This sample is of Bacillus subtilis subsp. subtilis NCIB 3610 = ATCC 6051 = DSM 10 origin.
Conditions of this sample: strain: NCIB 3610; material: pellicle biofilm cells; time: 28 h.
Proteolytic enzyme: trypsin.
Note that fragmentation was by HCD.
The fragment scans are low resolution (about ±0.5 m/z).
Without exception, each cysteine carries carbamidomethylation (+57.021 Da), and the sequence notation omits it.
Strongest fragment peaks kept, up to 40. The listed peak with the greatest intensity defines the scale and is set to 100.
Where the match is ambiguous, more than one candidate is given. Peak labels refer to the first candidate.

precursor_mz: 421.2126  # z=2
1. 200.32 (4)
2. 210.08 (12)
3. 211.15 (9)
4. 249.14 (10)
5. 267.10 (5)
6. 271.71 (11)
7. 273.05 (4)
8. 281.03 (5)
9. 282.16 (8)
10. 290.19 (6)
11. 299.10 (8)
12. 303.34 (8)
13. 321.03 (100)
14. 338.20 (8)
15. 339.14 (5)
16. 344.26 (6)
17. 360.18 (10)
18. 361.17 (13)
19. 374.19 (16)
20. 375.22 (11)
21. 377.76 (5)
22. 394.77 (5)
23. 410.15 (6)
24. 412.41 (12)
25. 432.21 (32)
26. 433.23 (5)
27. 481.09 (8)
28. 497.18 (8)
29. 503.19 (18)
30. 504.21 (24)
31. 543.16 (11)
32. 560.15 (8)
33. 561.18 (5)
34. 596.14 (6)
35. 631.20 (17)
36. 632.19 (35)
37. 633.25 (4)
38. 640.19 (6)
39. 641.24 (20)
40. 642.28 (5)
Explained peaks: 290.19 is y2 +DR; 361.17 is y3 +A; 432.21 is y4 +A; 560.15 is y5 +Q; 631.20 is y6 +A; 282.16 is b3 +[Gln->pyro-Glu]-QVA; 410.15 is b4 +Q; 481.09 is b5 +A; 273.05 is y2-NH3; 543.16 is y5-NH3; 412.41 is prec-H2O(2+); 433.23 is y4 M+1
Peptide: [Gln->pyro-Glu]-QVAQAADR (confidence 0.99)
Modified residues: cyclisation to pyroglutamate on the N-terminus; Error: +2.0 ppm; Intensity explained: 26%; From protein: Alkanesulfonate monooxygenase (ssuD, P40402); Observed mass: 840.411 Da